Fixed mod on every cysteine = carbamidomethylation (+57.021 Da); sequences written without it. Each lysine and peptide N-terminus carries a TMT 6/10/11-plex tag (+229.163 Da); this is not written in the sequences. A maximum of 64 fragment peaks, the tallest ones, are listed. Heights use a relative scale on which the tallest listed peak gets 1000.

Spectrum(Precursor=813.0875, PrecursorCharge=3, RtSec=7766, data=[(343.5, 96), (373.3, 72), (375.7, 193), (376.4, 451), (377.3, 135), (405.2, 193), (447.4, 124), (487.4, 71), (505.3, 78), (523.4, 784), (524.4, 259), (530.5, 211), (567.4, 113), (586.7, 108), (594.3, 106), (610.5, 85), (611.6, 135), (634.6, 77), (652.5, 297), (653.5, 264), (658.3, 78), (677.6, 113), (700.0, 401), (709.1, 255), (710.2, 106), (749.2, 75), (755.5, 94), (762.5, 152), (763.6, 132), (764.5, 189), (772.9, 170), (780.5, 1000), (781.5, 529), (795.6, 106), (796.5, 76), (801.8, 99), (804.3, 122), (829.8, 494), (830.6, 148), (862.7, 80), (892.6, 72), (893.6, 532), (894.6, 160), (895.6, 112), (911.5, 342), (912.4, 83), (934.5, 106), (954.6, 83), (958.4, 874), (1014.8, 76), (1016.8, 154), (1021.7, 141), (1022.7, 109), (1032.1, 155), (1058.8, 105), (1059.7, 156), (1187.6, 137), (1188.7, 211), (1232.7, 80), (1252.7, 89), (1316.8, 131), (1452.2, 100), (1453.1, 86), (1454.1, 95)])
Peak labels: 376.4 is y1 +K; 523.4 is y2 +F; 652.5 is y3 +E; 780.5 is y4 +Q; 893.6 is y5 +I; 447.4 is y5^2+; 1021.7 is y6 +Q; 954.6 is y13^2+; 530.5 is b3 +SNV; 677.6 is b4 +F; 764.5 is b5 +S; 911.5 is b6 +M(+15.99); 1187.6 is b8 +FE; 594.3 is b8^2+; 658.3 is b9^2+ +Q; 709.1 is b10^2+ +T; 772.9 is b11^2+ +Q; 829.8 is b12^2+ +I; 958.4 is b14^2+ +QE; 505.3 is y2-18; 634.6 is y3-18; 762.5 is y4-18; 1232.7 is y8-18; 700.0 is b10-18^2+; 377.3 is y1 M+1; 524.4 is y2 M+1; 781.5 is y4 M+1; 894.6 is y5 M+1; 912.4 is b6 M+1; 1022.7 is y6 M+1
Shortlist:
1. SNVFSM(+15.99)FEQTQIQEFK [confident, 99%]
Formula: C104[13C]8H171N23[15N]2O33S; Monoisotopic mass: 2436.2401 Da; Precursor mass error: +0.2 ppm; Share of listed intensity explained: 68%; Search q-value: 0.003; Observed mass: 2436.241 Da; Specificity: one end was not made by the enzyme

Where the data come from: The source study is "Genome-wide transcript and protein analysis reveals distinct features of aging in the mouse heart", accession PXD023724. Derived from Mus musculus. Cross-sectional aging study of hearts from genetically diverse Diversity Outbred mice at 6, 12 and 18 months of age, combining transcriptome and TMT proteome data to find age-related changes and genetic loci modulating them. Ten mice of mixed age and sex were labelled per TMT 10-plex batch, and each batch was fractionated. Whole hearts lysed in SDS buffer, reduced/alkylated, methanol/chloroform precipitated, Lys-C/trypsin digested, TMT 10-plex labelled, basic reversed-phase fractionated into 24 fractions, LC-MS/MS on Orbitrap Fusion. Proteins were proteolysed with trypsin. The measurements used Orbitrap Fusion as the mass spectrometer and CID for fragmentation. Low-resolution MS/MS; allow 0.5 m/z on fragment masses.